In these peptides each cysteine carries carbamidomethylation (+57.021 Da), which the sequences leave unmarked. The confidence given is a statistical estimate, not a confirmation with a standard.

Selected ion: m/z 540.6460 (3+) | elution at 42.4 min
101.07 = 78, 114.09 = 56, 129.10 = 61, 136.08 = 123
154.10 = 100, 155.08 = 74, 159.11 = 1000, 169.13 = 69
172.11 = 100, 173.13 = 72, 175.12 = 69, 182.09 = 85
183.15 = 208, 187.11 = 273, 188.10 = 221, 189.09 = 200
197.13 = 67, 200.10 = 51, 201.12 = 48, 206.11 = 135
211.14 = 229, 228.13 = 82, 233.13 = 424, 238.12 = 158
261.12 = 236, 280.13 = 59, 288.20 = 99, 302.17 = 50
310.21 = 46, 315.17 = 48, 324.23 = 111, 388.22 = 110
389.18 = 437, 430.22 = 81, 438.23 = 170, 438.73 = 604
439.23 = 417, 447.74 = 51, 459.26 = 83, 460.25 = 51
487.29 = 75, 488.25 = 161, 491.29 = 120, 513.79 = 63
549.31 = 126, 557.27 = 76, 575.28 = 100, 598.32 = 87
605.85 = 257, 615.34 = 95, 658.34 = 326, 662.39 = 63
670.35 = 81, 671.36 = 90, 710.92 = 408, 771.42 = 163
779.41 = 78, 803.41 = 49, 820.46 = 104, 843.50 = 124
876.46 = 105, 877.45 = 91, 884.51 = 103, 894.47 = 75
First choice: QAPILALGGRPEELR
Estimated confidence: confident
Chemical formula: C71H122N22O21
Precursor mass error: +0.4 ppm
Intensity explained: 15%
Cleavages seen: 7 of 14
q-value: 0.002
Measured neutral mass: 1618.916 Da
Residues whose order the peaks leave open: Q1-A2, L7-E13
Fragment annotation: 710.92 is y13++; 605.85 is y11++; 549.31 is y10++; 172.11 is a2; 288.20 is y2; 182.09 is b2-H2O; 101.07 is a1; 175.12 is y1; 662.39 is y12++; 513.79 is y9++; 280.13 is b3-NH3; 200.10 is b2

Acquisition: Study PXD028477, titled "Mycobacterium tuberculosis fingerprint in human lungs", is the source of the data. Species listed for the study: Homo sapiens and Mycobacterium tuberculosis H37Rv. The sample: material: exhaled breath condensate; extract: total protein, trypsin digest. Digestion was done with trypsin. The instrument in this experiment was Q Exactive HF-X.